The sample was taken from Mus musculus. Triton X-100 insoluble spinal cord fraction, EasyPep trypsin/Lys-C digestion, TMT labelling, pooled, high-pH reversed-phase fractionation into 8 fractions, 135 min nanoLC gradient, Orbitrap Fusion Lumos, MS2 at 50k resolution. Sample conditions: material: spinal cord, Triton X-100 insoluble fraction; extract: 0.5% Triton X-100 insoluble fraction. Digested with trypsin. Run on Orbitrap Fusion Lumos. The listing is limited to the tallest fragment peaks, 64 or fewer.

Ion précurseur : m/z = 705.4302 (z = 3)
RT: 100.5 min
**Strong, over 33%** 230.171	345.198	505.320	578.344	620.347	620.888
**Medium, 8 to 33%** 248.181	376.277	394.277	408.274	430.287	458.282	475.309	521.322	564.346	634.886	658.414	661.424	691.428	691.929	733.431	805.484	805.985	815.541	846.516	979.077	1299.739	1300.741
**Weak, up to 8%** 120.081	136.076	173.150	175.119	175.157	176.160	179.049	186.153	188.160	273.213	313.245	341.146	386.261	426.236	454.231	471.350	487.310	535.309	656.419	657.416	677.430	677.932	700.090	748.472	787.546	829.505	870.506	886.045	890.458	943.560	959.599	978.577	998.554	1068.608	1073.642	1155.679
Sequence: [TMT6plex]-DLK[TMT6plex]PENLLLDEK[TMT6plex]
Certainty: high
Other candidates: none
Modified residues: a TMT 6/10/11-plex tag on the N-terminus, a TMT 6/10/11-plex tag on K3 and a TMT 6/10/11-plex tag on K12; Chemical formula: C87[13C]12H167N18[15N]3O28; Error: +4.0 ppm; Share of listed intensity explained: 69%; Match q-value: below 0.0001; Source protein: Serine/threonine-protein kinase BRSK1 (Brsk1, Q5RJI5); Protein positions: 156-167; Observed mass: 2113.269 Da
Peak annotations: 230.171: whole tag, 341.146: PEN internal, 345.198: b1, 376.277: y1, 408.274: b3²⁺, 430.287: a2, 454.231: PENL internal, 458.282: b2, 471.350: LK[TMT6plex] internal, 487.310: y2-H2O, 505.320: y2, 521.322: b5²⁺, 578.344: b6²⁺, 620.347: y3, 634.886: b7²⁺, 691.428: b8²⁺, 691.929: b8²⁺+i, 733.431: y4, 787.546: a3, 805.484: b10²⁺, 805.985: b10²⁺+i, 815.541: b3, 846.516: y5, 959.599: y6, 1073.642: y7, 1155.679: b6, 1299.739: y9, 1300.741: y9+i